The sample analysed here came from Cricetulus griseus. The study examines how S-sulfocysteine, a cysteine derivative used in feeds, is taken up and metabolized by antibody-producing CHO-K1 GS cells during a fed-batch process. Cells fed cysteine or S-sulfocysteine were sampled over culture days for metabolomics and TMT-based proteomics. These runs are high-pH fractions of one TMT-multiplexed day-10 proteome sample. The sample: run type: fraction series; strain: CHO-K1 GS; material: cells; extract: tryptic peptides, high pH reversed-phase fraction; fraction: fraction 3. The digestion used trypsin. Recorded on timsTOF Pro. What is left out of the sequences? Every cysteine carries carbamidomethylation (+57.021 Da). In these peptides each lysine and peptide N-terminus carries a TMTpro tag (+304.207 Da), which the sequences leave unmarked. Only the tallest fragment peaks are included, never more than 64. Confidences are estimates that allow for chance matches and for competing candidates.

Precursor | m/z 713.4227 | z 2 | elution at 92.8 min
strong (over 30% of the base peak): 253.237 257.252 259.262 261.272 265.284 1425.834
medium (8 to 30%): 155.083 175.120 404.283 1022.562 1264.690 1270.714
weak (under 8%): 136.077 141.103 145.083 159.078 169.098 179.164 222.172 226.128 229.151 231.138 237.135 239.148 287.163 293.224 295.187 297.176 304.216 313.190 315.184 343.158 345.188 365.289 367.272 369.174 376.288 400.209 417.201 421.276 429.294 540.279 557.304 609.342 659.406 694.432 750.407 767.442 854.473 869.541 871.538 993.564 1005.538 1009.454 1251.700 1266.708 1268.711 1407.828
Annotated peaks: y1 175.120, y5 557.304, y7 767.442, y8 854.473, y10 1022.562, b1 404.283, b4 659.406, b6 869.541, y5-NH3 540.279, y10-NH3 1005.538, a1 376.288, p 1425.834
Best candidate: VPASPLPGVER (confidence 0.99)
PTMs: only the fixed ones; Elemental formula: C58[13C]7H109N15[15N]2O18; Share of listed intensity explained: 35%; Bonds covered: 5 of 10; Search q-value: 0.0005; Taxon: Cricetulus griseus; Order taken from the database: P2-A3, P5-L6, P7-E10